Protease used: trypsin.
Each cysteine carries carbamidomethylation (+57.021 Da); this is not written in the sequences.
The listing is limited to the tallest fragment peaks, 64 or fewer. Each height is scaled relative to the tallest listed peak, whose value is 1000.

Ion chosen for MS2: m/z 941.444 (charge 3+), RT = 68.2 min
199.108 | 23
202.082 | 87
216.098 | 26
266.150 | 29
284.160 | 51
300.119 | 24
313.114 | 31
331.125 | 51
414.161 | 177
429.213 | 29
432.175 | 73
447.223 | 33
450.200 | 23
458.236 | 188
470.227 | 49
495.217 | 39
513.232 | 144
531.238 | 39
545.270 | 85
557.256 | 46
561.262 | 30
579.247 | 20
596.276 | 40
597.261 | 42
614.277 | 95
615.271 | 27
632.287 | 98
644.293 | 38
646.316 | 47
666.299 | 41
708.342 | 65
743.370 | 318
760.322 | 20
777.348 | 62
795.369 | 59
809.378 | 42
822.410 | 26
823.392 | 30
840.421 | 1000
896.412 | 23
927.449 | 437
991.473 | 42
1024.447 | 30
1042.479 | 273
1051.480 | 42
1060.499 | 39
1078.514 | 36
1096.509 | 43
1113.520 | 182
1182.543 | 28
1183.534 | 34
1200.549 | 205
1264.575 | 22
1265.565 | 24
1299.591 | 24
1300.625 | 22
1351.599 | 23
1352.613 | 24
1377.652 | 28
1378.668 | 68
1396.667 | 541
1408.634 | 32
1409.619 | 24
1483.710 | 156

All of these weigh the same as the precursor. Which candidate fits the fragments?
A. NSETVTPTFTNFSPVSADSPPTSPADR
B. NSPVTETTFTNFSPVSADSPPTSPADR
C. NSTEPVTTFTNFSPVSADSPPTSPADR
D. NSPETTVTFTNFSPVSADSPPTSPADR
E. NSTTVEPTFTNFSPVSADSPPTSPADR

Answer: A
Series b and y, matched ions: 18 for A, 14 for B, 15 for C, 14 for D and 15 for E.

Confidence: very high, 99%
Peaks accounted for:
- 199.108: internal TP
- 202.082: b2+
- 216.098: internal TN
- 266.150: internal SPV-H2O
- 284.160: internal SPV
- 300.119: internal DSP
- 313.114: b3-H2O+
- 331.125: b3+
- 414.161: b4-H2O+
- 432.175: b4+
- 447.223: internal TPTF
- 450.200: internal TNFS
- 458.236: y4+
- 470.227: internal PVSAD
- 513.232: b5-H2O+
- 531.238: b5+
- 545.270: y5+
- 557.256: y11++
- 614.277: b6-H2O+
- 615.271: b6-NH3+
- 632.287: b6+
- 646.316: y6+
- 743.370: y7+
- 822.410: y8-H2O+
- 823.392: y8-NH3+
- 840.421: y8+
- 927.449: y9+
- 1042.479: y10+
- 1060.499: b10-H2O+
- 1078.514: b10+
- 1096.509: y11-NH3+
- 1113.520: y11+
- 1182.543: y12-H2O+
- 1183.534: y12-NH3+
- 1200.549: y12+
- 1378.668: y14-H2O+
- 1396.667: y14+
- 1408.634: b13-H2O+
- 1409.619: b13-NH3+
- 1483.710: y15+